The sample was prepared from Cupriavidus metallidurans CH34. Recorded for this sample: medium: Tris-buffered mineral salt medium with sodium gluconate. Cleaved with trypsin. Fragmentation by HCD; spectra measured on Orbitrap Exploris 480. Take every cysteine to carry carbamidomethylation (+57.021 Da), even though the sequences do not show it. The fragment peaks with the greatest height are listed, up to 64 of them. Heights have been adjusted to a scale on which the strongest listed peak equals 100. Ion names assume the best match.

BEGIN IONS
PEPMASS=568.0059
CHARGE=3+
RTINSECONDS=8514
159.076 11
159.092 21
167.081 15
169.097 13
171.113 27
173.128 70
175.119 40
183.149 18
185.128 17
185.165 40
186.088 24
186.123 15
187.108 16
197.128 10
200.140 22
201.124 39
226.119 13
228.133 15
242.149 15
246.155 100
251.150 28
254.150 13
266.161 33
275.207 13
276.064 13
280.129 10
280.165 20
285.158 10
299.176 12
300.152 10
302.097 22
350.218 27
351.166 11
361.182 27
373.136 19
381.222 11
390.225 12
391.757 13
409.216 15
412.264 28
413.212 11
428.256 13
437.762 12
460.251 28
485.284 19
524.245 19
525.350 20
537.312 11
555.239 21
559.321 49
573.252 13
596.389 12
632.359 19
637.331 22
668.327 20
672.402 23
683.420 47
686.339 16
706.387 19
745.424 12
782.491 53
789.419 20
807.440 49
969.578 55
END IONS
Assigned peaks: {"185.165": "a2+", "275.207": "y2+", "350.218": "b3+", "409.216": "int(SAIH)", "412.264": "y3+", "525.350": "y4+", "596.389": "y5+", "683.420": "y6+", "706.387": "b6+", "745.424": "y13++", "782.491": "y7+", "789.419": "b7-H2O+", "807.440": "b7+"}
Hits: {"LVHLENTIVSAIHKK": 0.99}
Elemental formula: C77H132N22O21
Calculated mass: 1700.9937 Da
Precursor error: +1.3 ppm
Matched intensity: 24%
Backbone bonds with an ion: 10 of 14
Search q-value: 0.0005
Species: Cupriavidus metallidurans
Measured neutral mass: 1700.996 Da
Stretches of unproven order: L1-V2, L4-N6